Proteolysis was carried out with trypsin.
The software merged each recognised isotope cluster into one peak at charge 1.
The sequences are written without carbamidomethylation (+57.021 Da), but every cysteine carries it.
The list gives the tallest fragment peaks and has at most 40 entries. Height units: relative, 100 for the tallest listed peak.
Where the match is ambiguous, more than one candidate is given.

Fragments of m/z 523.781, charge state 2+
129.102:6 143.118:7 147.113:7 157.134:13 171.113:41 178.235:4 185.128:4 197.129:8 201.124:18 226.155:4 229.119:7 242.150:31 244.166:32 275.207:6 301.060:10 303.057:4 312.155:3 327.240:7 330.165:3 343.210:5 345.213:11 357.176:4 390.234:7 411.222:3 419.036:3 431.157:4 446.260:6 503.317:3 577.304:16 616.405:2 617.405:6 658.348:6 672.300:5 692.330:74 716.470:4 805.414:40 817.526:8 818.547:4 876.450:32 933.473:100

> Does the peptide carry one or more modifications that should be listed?
None.

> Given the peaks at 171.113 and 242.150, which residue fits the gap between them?
Gap 71.037: alanine (A), residue mass 71.037.

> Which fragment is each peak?
147.113: y1 +K; 244.166: y2 +P; 345.213: y3 +T; 446.260: y4 +T; 577.304: y5 +M; 692.330: y6 +D; 805.414: y7 +I; 876.450: y8 +A; 933.473: y9 +G; 171.113: b2 +LG; 242.150: b3 +A; 129.102: y1-H2O; 226.155: y2-H2O; 143.118: a2; 157.134: internal AI-CO; 185.128: internal AI; 201.124: internal ID-CO; 229.119: internal ID; 357.176: internal GAID

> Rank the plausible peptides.
LGAIDMTTPK
Conf.: 99%